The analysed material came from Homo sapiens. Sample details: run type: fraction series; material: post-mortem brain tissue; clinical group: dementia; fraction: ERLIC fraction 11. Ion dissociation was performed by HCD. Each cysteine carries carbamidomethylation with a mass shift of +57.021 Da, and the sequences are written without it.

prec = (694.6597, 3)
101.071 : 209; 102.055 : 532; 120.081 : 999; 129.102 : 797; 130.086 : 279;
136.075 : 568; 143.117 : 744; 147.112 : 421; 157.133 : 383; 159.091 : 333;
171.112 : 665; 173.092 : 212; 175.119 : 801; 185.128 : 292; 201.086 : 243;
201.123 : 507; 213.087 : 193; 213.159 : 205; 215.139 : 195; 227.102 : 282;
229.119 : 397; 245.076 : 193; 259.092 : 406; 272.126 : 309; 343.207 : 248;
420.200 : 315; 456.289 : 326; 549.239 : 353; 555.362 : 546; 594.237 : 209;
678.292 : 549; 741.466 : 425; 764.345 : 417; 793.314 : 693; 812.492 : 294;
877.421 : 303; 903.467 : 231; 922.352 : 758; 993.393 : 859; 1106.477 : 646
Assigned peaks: [(175.119, "y1 +R"), (420.200, "y3 +MN"), (549.239, "y4 +E"), (678.292, "y5 +E"), (793.314, "y6 +D"), (922.352, "y7 +E"), (993.393, "y8 +A"), (1106.477, "y9 +L"), (171.112, "b2 +VA"), (764.345, "b7"), (877.421, "b8 +L"), (143.117, "a2"), (157.133, "AL-28 internal"), (173.092, "AE-28 internal"), (185.128, "AL internal"), (201.086, "AE internal"), (201.123, "LS internal"), (213.159, "LV internal"), (229.119, "DL internal"), (245.076, "ED internal"), (259.092, "EE internal"), (102.055, "immonium E"), (136.075, "immonium Y")]
Sequences that fit: {"VALSDYDLVLAEDEEMNR": "99%"}
PTMs: none | Molecular formula: C88H140N22O34S | Calculated monoisotopic mass: 2080.9623 Da | Share of listed intensity explained: 64%